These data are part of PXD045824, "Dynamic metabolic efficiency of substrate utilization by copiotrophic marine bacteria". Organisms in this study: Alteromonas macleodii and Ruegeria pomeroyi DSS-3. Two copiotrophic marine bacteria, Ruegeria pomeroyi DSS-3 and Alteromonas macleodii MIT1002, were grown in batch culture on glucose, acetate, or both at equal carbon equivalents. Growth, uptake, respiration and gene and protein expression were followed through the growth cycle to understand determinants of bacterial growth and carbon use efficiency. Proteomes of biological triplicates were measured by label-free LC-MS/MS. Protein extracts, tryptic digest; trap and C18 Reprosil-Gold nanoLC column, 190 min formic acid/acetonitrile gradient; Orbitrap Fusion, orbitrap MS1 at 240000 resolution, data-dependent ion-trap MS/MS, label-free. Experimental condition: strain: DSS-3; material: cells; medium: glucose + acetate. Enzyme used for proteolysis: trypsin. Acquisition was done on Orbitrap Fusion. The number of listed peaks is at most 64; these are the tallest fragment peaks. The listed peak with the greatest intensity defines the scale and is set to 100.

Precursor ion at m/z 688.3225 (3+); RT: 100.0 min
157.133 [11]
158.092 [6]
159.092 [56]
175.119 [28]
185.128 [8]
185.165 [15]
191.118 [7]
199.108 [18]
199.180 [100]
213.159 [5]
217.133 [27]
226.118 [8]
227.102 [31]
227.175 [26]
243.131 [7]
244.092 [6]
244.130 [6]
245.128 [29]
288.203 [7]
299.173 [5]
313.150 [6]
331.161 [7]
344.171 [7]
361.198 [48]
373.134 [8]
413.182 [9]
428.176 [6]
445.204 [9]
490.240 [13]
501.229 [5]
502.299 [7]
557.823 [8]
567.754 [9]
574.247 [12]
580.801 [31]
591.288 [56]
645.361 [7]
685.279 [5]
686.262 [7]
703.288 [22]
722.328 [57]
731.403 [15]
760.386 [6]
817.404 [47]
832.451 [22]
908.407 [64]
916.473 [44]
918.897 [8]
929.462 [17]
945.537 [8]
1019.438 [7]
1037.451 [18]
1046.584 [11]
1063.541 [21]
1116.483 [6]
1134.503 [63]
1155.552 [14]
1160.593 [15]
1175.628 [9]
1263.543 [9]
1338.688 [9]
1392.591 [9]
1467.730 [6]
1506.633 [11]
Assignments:
y1-NH3 158.092
immonium W 159.092
y1 175.119
internal-EP-CO 199.108
a2 199.180
internal-EP 227.102
b2 227.175
internal-NE 244.092
internal-DK 244.130
internal-SDK-H2O 313.150
internal-SDK 331.161
y2-NH3 344.171
y2 361.198
internal-NEE 373.134
internal-PEW 413.182
internal-SDKN 445.204
y3 490.240
internal-KNEE 501.229
y8^2+ 567.754
y4 591.288
y5 722.328
y6 908.407
y14^2+ 918.897
b8 929.462
y7-H2O 1019.438
y7 1037.451
y8-H2O 1116.483
y8 1134.503
b10 1155.552
y9 1263.543
y10 1392.591
y11 1506.633
Proposed peptide: LISDKNEEPEWMTEWR, probability 99%
Modified residues: none
Molecular formula: C91H135N23O30S
Calculated mass: 2061.9466 Da
Error: -0.4 ppm
Intensity explained: 62%
Protein match: FeS assembly protein SufB (sufB, Q5LRV0)
Position in protein: 51-66
Neutral mass: 2061.946 Da
Residues whose order the peaks leave open: S3-K5
Likely interfering peptide: LAQGLLEYETLTGEEIKR (3+, m/z 688.37): b2 185.128, y6 731.403, y7 832.451, y8 945.537, y9 1046.584, y10 1175.628, y11 1338.688, y12 1467.730